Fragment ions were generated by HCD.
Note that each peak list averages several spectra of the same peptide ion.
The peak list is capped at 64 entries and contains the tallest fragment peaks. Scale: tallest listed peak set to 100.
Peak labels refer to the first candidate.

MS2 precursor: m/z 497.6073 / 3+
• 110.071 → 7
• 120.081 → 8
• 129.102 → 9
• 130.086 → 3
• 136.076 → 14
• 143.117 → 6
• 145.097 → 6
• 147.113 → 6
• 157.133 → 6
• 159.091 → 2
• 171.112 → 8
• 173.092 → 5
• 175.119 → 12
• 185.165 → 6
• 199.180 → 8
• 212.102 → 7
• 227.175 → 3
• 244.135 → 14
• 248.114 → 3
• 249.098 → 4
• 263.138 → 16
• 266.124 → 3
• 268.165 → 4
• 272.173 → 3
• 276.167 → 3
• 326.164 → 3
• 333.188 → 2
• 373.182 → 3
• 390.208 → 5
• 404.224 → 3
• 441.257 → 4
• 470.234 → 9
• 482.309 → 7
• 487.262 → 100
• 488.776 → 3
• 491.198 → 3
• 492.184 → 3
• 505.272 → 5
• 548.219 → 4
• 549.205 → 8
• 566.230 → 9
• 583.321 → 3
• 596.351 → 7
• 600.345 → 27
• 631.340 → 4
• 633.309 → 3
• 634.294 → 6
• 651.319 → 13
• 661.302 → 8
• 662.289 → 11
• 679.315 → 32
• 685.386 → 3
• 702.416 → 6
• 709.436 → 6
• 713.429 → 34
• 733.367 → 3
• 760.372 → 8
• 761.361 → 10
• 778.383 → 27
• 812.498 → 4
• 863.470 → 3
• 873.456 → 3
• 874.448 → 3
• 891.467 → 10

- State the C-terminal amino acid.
  R = arginine.

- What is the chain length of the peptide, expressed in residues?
  14 residues.

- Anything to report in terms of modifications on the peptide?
  None to report.

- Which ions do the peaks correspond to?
    110.071 H immonium
  143.117 internal GL-28
  171.112 internal GL
  175.119 y1
  199.180 internal LL-28
  212.102 internal PN
  227.175 internal LL
  244.135 y4^2+
  248.114 b2-18
  249.098 b2-17
  266.124 b2
  276.167 y2
  373.182 y3-17
  390.208 y3
  470.234 y4-17
  487.262 y4
  491.198 b5-18
  492.184 b5-17
  548.219 b6-18
  549.205 b6-17
  566.230 b6
  583.321 y5-17
  600.345 y5
  651.319 a7
  661.302 b7-18
  662.289 b7-17
  679.315 b7
  713.429 y6
  760.372 b8-18
  761.361 b8-17
  778.383 b8
  812.498 y7
  863.470 a9
  873.456 b9-18
  874.448 b9-17
  891.467 b9

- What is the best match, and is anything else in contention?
  QHGADGLVLLPNTR [0.99]

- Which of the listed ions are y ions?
  y1, y2, y3, y4, y5, y6 and y7.